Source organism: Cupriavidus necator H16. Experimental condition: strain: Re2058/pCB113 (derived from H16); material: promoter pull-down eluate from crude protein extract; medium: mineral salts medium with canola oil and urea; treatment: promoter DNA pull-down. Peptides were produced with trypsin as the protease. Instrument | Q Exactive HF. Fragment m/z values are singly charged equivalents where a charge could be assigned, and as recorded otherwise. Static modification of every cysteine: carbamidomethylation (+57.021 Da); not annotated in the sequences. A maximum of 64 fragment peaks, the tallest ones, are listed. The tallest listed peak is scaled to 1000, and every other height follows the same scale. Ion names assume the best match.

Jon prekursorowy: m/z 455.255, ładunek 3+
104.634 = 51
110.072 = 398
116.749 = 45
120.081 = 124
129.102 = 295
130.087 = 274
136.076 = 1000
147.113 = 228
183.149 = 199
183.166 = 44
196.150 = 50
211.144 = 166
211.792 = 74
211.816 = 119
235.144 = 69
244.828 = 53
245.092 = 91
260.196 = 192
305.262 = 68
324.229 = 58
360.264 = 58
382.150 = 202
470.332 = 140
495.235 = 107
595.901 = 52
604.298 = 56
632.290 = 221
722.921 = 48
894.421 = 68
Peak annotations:
imm. H 110.07
imm. F 120.08
y1-H2O+ 129.10
y1-NH3+ 130.09
imm. Y 136.08
y1+ 147.11
internal-PI-CO 183.15
internal-PI 211.14
b2+ 245.09
y2+ 260.20
internal-PIL 324.23
b3+ 382.15
y4+ 470.33
b4+ 495.24
a5+ 604.30
b5+ 632.29
b7+ 894.42
Possible peptides:
  FN(-17.03)HIHYVPILK, 70%
  something else, 30%
Measured neutral mass: 1362.743 Da